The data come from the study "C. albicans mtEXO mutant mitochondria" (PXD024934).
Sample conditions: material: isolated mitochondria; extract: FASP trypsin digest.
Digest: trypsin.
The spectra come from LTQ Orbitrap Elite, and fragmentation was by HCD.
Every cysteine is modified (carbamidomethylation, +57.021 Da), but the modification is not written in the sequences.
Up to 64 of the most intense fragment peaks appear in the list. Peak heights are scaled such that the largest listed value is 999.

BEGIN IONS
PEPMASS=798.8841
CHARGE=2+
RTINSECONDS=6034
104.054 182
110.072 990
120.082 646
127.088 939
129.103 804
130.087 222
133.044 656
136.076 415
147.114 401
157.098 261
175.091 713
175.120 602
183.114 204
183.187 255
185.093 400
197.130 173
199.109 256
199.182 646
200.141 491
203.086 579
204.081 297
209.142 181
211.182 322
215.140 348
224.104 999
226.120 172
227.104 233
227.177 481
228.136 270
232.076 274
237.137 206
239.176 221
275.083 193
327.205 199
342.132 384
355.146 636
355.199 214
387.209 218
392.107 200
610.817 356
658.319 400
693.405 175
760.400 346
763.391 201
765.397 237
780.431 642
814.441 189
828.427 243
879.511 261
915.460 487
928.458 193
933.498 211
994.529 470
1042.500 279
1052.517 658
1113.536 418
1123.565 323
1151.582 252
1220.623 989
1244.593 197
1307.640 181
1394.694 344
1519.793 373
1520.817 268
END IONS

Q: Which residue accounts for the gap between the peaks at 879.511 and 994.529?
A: A residue mass of 115.027, that of aspartate (D), matches the observed gap of 115.018.

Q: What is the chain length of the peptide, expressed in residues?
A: Residue count: 14.

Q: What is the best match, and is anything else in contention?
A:
#1 AMSSPEDVSYEILR (99%)

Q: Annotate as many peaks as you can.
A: 1220.62 y10, 175.09 a2, 780.43 y6, 175.12 y1, 203.09 b2, 994.53 y8, 136.08 imm(Y), 342.13 internal PED, 610.82 y10²⁺, 1394.69 y12, 1123.57 y9, 879.51 y7, 104.05 imm(M), 693.41 y5

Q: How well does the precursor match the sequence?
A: Calculated m/z: 798.8823; error: +2.2 ppm.

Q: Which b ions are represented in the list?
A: b2.

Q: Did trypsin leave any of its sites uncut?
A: There are none.

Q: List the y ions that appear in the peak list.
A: y1, y5, y6, y7, y8, y9, y10 and y12.